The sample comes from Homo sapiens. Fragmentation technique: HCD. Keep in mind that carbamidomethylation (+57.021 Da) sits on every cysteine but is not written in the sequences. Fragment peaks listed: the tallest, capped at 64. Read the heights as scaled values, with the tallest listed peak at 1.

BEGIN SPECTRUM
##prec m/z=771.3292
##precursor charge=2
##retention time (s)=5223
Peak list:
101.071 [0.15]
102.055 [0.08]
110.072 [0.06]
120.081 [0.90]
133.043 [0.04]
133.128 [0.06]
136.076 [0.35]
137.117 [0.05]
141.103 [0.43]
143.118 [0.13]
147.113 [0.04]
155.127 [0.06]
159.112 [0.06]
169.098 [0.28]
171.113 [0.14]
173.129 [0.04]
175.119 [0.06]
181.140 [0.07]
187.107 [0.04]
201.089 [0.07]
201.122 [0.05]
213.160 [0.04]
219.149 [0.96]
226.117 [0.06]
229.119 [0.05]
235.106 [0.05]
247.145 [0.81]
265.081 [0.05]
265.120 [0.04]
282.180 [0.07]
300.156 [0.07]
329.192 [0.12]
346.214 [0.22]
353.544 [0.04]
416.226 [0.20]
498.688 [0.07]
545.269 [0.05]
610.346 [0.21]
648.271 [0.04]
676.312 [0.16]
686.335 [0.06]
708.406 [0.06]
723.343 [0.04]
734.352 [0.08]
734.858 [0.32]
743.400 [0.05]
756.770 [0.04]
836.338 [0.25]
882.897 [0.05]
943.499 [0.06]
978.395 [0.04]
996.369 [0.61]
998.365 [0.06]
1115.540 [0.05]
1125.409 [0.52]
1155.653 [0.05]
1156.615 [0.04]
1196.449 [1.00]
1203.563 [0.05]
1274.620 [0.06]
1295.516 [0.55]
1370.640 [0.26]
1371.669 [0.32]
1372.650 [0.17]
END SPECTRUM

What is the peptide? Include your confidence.
- FVVAECCMESGPR (confidence 99%)

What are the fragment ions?
102.055 [E immonium]; 120.081 [F immonium]; 133.043 [C(cam) immonium]; 143.118 [int VA-CO]; 171.113 [int VA]; 175.119 [y1]; 201.089 [int AE]; 219.149 [a2]; 247.145 [b2]; 300.156 [int VAE]; 329.192 [y3]; 346.214 [b3]; 416.226 [y4]; 498.688 [y8++]; 545.269 [y5]; 648.271 [y11++]; 676.312 [y6]; 836.338 [y7]; 996.369 [y8]; 1125.409 [y9]; 1196.449 [y10]; 1295.516 [y11]

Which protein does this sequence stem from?
Serpin B9 (SERPINB9, P50453), residues 336 to 348.

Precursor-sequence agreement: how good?
The m/z calculates to 771.3309, so the error is -2.2 ppm.